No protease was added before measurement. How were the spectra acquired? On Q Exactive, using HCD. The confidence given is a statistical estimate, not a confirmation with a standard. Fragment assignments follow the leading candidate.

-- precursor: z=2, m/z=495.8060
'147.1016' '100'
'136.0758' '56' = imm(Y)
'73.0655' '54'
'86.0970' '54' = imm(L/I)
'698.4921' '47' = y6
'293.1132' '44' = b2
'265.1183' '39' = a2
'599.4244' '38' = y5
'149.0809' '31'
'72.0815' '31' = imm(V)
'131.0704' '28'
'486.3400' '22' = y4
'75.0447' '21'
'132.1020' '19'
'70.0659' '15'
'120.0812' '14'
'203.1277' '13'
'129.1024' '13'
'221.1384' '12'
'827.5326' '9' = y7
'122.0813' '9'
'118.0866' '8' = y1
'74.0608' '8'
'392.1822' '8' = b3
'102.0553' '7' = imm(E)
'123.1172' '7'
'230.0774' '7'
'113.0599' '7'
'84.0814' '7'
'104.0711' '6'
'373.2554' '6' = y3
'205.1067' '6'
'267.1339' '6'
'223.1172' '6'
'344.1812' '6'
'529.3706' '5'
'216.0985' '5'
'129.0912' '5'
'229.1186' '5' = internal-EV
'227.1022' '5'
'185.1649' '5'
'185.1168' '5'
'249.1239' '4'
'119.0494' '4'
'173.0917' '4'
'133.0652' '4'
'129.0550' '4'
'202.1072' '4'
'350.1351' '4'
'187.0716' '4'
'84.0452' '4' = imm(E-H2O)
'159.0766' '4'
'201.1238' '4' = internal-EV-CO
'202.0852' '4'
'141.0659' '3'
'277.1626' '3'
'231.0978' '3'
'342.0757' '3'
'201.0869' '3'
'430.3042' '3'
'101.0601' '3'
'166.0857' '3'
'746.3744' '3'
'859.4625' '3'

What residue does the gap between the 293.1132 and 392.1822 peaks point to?
The observed gap, 99.0690, agrees with the residue mass of valine (V), 99.0684.

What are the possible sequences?
#1 YEVIIVRV - strong, 90%

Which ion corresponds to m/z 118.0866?
You are looking at y1 at m/z 118.0866, which corresponds to the last residue (V), charge 1+.

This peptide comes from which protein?
Beta-secretase 1 (BACE1, P56817), residues 260 to 267.

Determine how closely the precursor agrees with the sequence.
The calculated m/z comes out at 495.8028, for an error of +6.5 ppm.